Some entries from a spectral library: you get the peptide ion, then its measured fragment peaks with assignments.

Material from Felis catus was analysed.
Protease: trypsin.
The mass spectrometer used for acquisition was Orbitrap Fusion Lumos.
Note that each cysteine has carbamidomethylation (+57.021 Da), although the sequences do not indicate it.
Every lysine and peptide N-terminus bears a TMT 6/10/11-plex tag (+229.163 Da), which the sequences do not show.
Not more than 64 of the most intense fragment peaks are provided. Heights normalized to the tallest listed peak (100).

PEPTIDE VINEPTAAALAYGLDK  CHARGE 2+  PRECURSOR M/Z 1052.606
```
mz=148.179 | ab=6
mz=148.204 | ab=6
mz=148.212 | ab=7
mz=148.220 | ab=13
mz=148.229 | ab=16
mz=148.247 | ab=19
mz=148.256 | ab=16
mz=148.264 | ab=6
mz=148.272 | ab=7
mz=148.281 | ab=6
mz=148.289 | ab=6
mz=167.489 | ab=5
mz=178.238 | ab=9
mz=188.159 | ab=9
mz=197.619 | ab=5
mz=230.170 | ab=100 | id=intact tag
mz=235.186 | ab=5
mz=274.240 | ab=5
mz=301.243 | ab=43 | id=a1
mz=329.238 | ab=79 | id=b1
mz=354.516 | ab=5
mz=354.541 | ab=5
mz=374.277 | ab=5
mz=376.275 | ab=92 | id=y1
mz=382.898 | ab=4
mz=412.219 | ab=7 | id=int PTAAA
mz=414.327 | ab=9 | id=a2
mz=442.322 | ab=43 | id=b2
mz=491.302 | ab=21 | id=y2
mz=497.308 | ab=7
mz=513.295 | ab=6
mz=525.302 | ab=8 | id=int PTAAAL
mz=528.372 | ab=5 | id=a3
mz=556.365 | ab=45 | id=b3
mz=604.385 | ab=7 | id=y3
mz=657.412 | ab=42 | id=a4
mz=661.406 | ab=39 | id=y4
mz=674.022 | ab=6
mz=685.407 | ab=71 | id=b4
mz=694.492 | ab=5
mz=710.303 | ab=6
mz=718.263 | ab=5
mz=734.203 | ab=6
mz=824.470 | ab=38 | id=y5
mz=860.811 | ab=6
mz=883.504 | ab=10 | id=b6
mz=895.504 | ab=33 | id=y6
mz=926.548 | ab=10 | id=a7
mz=936.536 | ab=6 | id=b7-H2O
mz=954.547 | ab=19 | id=b7
mz=1008.588 | ab=27 | id=y7
mz=1025.577 | ab=24 | id=b8
mz=1043.595 | ab=16 | id=precursor-H2O^2
mz=1079.625 | ab=22 | id=y8
mz=1096.619 | ab=26 | id=b9
mz=1103.997 | ab=5
mz=1150.658 | ab=14 | id=y9
mz=1152.599 | ab=6
mz=1209.700 | ab=15 | id=b10
mz=1221.701 | ab=9 | id=y10
mz=1280.741 | ab=16 | id=b11
mz=1419.798 | ab=45 | id=y12
mz=1662.884 | ab=8 | id=y14
mz=1947.056 | ab=7
```
ID confidence: very high, 99%

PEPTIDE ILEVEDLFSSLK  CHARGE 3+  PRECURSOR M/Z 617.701
```
mz=102.055 | ab=4 | id=imm(E)
mz=104.053 | ab=2
mz=110.071 | ab=2
mz=110.415 | ab=2
mz=120.081 | ab=34 | id=imm(F)
mz=136.076 | ab=2
mz=142.740 | ab=2
mz=159.092 | ab=4
mz=175.397 | ab=2
mz=175.626 | ab=2
mz=178.240 | ab=5
mz=183.112 | ab=2 | id=int SL-H2O
mz=200.779 | ab=2
mz=201.124 | ab=3 | id=int SL
mz=202.144 | ab=2
mz=207.112 | ab=3
mz=218.672 | ab=2
mz=227.067 | ab=4 | id=int ED-H2O
mz=229.119 | ab=3 | id=int EV
mz=229.166 | ab=2
mz=230.170 | ab=20 | id=intact tag
mz=245.077 | ab=4 | id=int ED
mz=249.510 | ab=2
mz=315.259 | ab=2 | id=a1
mz=315.887 | ab=2
mz=343.254 | ab=7 | id=b1
mz=344.145 | ab=7 | id=int VED
mz=353.635 | ab=2
mz=375.274 | ab=3
mz=376.276 | ab=57 | id=y1
mz=385.231 | ab=2
mz=407.251 | ab=3
mz=426.078 | ab=2
mz=456.339 | ab=6 | id=b2
mz=464.761 | ab=3
mz=486.782 | ab=4
mz=489.360 | ab=22 | id=y2
mz=489.389 | ab=2
mz=504.334 | ab=4
mz=540.106 | ab=2
mz=558.382 | ab=2 | id=y3-H2O
mz=564.835 | ab=2
mz=569.421 | ab=4
mz=576.393 | ab=24 | id=y3
mz=585.382 | ab=29 | id=b3
mz=589.361 | ab=3
mz=645.415 | ab=2 | id=y4-H2O
mz=656.455 | ab=3 | id=a4
mz=662.422 | ab=4
mz=663.424 | ab=39 | id=y4
mz=684.450 | ab=27 | id=b4
mz=688.435 | ab=3
mz=735.335 | ab=3
mz=774.465 | ab=3
mz=781.448 | ab=4
mz=787.426 | ab=6
mz=792.486 | ab=3 | id=y5-H2O
mz=810.493 | ab=13 | id=y5
mz=813.490 | ab=7 | id=b5
mz=927.516 | ab=7
mz=928.518 | ab=100 | id=b6
mz=1040.594 | ab=4
mz=1041.601 | ab=27 | id=b7
mz=1587.030 | ab=3
```
ID confidence: very high, 99%

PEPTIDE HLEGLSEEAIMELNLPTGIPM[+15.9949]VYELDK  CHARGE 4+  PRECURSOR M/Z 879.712
```
mz=110.071 | ab=11 | id=imm(H)
mz=120.080 | ab=13
mz=136.075 | ab=11 | id=imm(Y)
mz=178.236 | ab=16
mz=181.097 | ab=13 | id=int PT-H2O
mz=199.107 | ab=8 | id=int PT
mz=228.133 | ab=10 | id=int LN
mz=230.170 | ab=33 | id=intact tag
mz=238.118 | ab=14 | id=int PTG-H2O
mz=245.095 | ab=41 | id=int PM[+15.9949]
mz=256.129 | ab=20 | id=int PTG
mz=261.090 | ab=15 | id=int ME
mz=316.168 | ab=9 | id=int AIM
mz=341.218 | ab=26 | id=int LNL
mz=344.163 | ab=25 | id=int PM[+15.9949]V
mz=355.197 | ab=8
mz=367.229 | ab=7 | id=b1
mz=369.213 | ab=12 | id=int LPTG
mz=374.173 | ab=9 | id=int IME
mz=376.275 | ab=72 | id=y1
mz=397.753 | ab=8
mz=430.285 | ab=21
mz=433.749 | ab=11 | id=b6^2
mz=467.782 | ab=16
mz=489.266 | ab=12 | id=b7-H2O^2
mz=490.318 | ab=24
mz=491.302 | ab=38 | id=y2
mz=498.271 | ab=16 | id=b7^2
mz=562.792 | ab=65 | id=b8^2
mz=574.845 | ab=9
mz=588.329 | ab=19 | id=y8-CH4SO^2
mz=589.305 | ab=9 | id=b9-H2O^2
mz=598.311 | ab=100 | id=b9^2
mz=603.401 | ab=14
mz=604.387 | ab=51 | id=y3
mz=609.355 | ab=12 | id=b3
mz=610.368 | ab=11
mz=620.328 | ab=17 | id=y8^2
mz=654.853 | ab=24 | id=b10^2
mz=666.376 | ab=12 | id=b4
mz=674.437 | ab=9
mz=695.428 | ab=24
mz=715.418 | ab=8 | id=y4-H2O
mz=733.428 | ab=37 | id=y4
mz=779.459 | ab=26 | id=b5
mz=784.895 | ab=21 | id=b12^2
mz=788.481 | ab=14
mz=794.496 | ab=20
mz=814.915 | ab=7
mz=834.917 | ab=8
mz=866.492 | ab=12 | id=b6
mz=891.457 | ab=9
mz=896.491 | ab=35 | id=y5
mz=953.570 | ab=9
mz=954.995 | ab=8 | id=b15^2
mz=955.497 | ab=18 | id=b15^2 M+1
mz=995.549 | ab=27
mz=1015.606 | ab=15
mz=1065.650 | ab=7
mz=1124.579 | ab=18 | id=b8
mz=1175.647 | ab=36 | id=y8-CH4SO
mz=1195.611 | ab=41 | id=b9
mz=1239.644 | ab=24 | id=y8
mz=1308.696 | ab=22 | id=b10
```
ID confidence: very high, 99%